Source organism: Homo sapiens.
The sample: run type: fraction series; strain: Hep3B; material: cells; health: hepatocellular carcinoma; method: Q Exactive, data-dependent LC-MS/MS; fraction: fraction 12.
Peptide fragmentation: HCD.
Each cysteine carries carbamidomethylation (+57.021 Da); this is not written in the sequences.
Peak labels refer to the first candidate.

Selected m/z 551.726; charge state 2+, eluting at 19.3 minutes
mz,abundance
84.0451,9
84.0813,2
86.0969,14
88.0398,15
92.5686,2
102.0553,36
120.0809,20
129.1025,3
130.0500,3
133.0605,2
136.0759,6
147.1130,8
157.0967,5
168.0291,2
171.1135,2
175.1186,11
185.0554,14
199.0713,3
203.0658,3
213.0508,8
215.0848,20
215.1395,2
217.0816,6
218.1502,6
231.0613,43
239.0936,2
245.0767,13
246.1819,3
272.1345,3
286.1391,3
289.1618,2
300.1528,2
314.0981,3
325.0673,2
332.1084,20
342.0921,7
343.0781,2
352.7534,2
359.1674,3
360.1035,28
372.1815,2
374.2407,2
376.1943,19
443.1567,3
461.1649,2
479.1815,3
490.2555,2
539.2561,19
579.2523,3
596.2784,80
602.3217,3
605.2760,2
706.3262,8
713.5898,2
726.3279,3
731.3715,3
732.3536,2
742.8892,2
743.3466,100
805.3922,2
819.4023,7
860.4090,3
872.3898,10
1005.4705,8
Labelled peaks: 175.1186 [y1 +R], 289.1618 [y2 +N], 376.1943 [y3 +S], 539.2561 [y4 +Y], 596.2784 [y5 +G], 743.3466 [y6 +F], 372.1815 [y6^2], 872.3898 [y7 +E], 231.0613 [b2 +DN(deam)], 360.1035 [b3 +E], 272.1345 [y2-NH3], 359.1674 [y3-NH3], 579.2523 [y5-NH3], 213.0508 [b2-H2O], 342.0921 [b3-H2O], 343.0781 [b3-NH3], 88.0398 [a1], 203.0658 [a2], 332.1084 [a3], 217.0816 [internal-N(deam)E-CO], 245.0767 [internal-N(deam)E], 84.0451 [imm. E-H2O], 102.0553 [imm. E], 120.0809 [imm. F], 136.0759 [imm. Y]
First choice: DN(deam)EFGYSNR
Confidence: 0.99
Molecular formula: C46H63N13O19 | Calculated monoisotopic mass: 1101.4363 Da | Protein match: Glyceraldehyde-3-phosphate dehydrogenase (GAPDH, P04406) | Observed mass: 1101.437 Da